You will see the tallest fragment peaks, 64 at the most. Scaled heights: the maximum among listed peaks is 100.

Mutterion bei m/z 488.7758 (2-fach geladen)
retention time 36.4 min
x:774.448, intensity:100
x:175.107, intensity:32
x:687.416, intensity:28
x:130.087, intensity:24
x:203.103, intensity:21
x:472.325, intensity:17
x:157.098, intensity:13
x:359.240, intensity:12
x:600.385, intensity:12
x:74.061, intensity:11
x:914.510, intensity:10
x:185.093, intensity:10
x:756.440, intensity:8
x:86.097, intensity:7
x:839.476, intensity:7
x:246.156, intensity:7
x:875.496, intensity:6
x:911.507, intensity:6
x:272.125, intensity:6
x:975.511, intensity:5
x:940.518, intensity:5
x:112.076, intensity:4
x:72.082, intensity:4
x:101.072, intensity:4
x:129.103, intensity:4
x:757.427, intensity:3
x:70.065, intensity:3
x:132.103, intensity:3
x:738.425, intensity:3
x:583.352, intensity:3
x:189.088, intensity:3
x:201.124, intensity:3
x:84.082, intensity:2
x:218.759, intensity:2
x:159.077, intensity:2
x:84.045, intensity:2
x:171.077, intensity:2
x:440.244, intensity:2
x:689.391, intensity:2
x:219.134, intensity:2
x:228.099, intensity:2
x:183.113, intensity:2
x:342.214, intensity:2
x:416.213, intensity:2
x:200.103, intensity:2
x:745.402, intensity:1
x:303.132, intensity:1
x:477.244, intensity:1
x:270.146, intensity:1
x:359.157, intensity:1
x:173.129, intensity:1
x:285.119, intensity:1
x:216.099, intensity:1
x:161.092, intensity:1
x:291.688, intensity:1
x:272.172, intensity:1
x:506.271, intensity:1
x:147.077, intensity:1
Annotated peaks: 74.061 -> a1, 84.045 -> imm(Q-NH3), 86.097 -> imm(L/I), 101.072 -> imm(Q), 161.092 -> int TS-CO, 171.077 -> int TS-H2O, 175.107 -> a2, 185.093 -> b2-H2O, 189.088 -> int TS, 203.103 -> b2, 216.099 -> int SQ, 246.156 -> y2, 272.125 -> b3-H2O, 285.119 -> int SSQ-H2O, 303.132 -> int SSQ, 342.214 -> y3-NH3, 359.157 -> b4-H2O, 359.240 -> y3, 416.213 -> int SSQI, 472.325 -> y4, 583.352 -> y5-NH3, 600.385 -> y5, 687.416 -> y6, 756.440 -> y7-H2O, 757.427 -> y7-NH3, 774.448 -> y7, 875.496 -> y8
Suggested sequence: TTSSQILAR
Confidence: secure, 99%
Formula: C40H73N13O15 | Mass error: +2.2 ppm | Share of listed intensity explained: 71% | Bond coverage: 7 of 8 | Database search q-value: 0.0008 | Protein: Hairy/enhancer-of-split related with YRPW motif protein 1 (HEY1, Q9Y5J3) | Protein positions: 42-50 | Species: Homo sapiens | Order taken from the database: A8-R9

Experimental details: The sample comes from Homo sapiens. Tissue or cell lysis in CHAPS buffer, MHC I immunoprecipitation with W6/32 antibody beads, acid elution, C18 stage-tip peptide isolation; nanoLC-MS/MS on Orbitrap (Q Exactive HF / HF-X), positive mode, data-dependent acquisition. Recorded for this sample: extract: MHC class I immunoprecipitated peptides. These peptides were analyzed without prior protease digestion.